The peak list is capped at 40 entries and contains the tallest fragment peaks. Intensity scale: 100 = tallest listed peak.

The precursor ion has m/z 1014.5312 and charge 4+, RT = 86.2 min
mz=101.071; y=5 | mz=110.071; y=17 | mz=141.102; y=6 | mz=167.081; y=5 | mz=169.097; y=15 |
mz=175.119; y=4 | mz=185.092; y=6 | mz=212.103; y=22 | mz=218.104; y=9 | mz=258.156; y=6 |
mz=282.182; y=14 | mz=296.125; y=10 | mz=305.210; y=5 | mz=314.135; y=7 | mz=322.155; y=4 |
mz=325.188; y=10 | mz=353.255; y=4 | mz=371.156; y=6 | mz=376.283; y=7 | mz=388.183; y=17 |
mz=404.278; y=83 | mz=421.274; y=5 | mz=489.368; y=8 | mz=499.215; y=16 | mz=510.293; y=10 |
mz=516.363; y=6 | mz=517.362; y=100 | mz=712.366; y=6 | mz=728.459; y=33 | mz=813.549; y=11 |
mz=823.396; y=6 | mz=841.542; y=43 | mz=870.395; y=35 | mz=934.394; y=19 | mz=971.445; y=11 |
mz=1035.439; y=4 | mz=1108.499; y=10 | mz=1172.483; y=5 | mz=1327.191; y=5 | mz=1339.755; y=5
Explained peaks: 175.119 y(1)+, 322.155 y(2)+, 934.394 y(7)+, 1035.439 y(8)+, 1172.483 y(9)+, 404.278 b(1)+, 517.362 b(2)+, 728.459 b(4)+, 841.542 b(5)+, 1339.755 b(10)+, 258.156 y(2)-CH4SO+, 971.445 y(8)-CH4SO+, 1108.499 y(9)-CH4SO+, 870.395 y(14)-NH3++, 376.283 a(1)+, 489.368 a(2)+, 813.549 a(5)+, 141.102 internal PA-CO, 167.081 internal PS-H2O, 169.097 internal PA, 185.092 internal PS, 212.103 internal PN, 282.182 internal PAL, 296.125 internal PSE-H2O, 314.135 internal PSE, 325.188 internal IPN, 371.156 internal PSEG, 499.215 internal PSEGQ, 510.293 internal PALVE, 101.071 imm Q, 110.071 imm H, 305.210 intact tag
Candidates: {"[iTRAQ8plex]-VIPNLPSEGQPALVEIHSLETLLQHTPEQEEM[Oxidation]R": "fairly high"}
Theoretical neutral mass: 4054.0988 Da
Mass error: -0.8 ppm
Order not shown by the fragments: P3-N4, P6-Q10, P11-Q24, P27-E31

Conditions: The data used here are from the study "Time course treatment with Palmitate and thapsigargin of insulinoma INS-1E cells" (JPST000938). Sample from Rattus rattus. Experimental condition: material: INS-1E insulinoma cells; strain: INS-1E. Protease used: trypsin. Mass spectrometer: LTQ Orbitrap Velos. Fragmentation method: HCD.